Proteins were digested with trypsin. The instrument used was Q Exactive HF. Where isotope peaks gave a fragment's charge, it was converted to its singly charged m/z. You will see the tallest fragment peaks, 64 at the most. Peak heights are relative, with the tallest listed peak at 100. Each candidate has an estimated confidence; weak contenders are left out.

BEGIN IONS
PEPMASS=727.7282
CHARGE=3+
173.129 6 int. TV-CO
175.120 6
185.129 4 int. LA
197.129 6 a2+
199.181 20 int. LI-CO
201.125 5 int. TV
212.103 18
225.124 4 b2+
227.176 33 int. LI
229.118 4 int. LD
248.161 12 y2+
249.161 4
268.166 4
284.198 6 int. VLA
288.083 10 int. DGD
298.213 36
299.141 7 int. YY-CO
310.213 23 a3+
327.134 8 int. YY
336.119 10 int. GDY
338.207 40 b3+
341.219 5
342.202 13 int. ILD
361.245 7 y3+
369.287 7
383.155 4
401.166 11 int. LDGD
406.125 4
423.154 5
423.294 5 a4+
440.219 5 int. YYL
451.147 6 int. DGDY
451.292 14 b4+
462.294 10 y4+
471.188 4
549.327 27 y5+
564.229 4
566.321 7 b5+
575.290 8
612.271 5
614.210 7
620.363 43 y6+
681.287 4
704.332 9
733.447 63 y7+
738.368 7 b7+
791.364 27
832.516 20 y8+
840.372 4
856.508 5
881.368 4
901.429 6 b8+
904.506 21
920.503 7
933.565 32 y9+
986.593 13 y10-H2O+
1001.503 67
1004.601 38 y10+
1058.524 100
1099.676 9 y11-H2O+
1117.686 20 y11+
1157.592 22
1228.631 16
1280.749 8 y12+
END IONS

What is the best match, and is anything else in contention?
[Gln->pyro-Glu]-QLILDGDYYLATVLASTLTK (high)

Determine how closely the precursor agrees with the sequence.
Referenced to the computed m/z of 727.7278, the error is +0.5 ppm.

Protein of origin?
Coatomer subunit beta (SMACR_07343, A0A8S8ZH61), residues 555 to 574.